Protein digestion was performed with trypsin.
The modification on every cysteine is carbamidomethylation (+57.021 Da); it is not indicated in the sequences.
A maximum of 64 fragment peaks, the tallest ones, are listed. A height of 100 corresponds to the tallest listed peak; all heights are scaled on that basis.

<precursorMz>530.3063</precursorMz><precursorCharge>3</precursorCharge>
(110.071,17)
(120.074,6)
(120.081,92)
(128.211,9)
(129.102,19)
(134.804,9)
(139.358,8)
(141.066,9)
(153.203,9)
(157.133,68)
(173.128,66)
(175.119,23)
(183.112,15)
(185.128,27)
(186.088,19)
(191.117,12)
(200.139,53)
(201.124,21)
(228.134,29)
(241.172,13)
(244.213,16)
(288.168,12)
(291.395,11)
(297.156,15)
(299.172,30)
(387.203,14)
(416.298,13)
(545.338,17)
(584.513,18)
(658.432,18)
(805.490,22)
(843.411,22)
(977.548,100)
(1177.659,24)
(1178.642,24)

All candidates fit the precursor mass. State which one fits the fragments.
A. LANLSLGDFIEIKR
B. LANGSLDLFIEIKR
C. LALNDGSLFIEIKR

It's A: LANLSLGDFIEIKR.

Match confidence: 0.99
Peak annotations: 120.081 imm F; 157.133 a2; 173.128 internal-LS-28; 175.119 y1; 183.112 internal-LS-18; 185.128 b2; 186.088 internal-AN; 200.139 y3-17^2; 201.124 internal-LS; 228.134 internal-NL; 299.172 b3; 416.298 y3; 545.338 y4; 658.432 y5; 805.490 y6; 977.548 y8; 1177.659 y10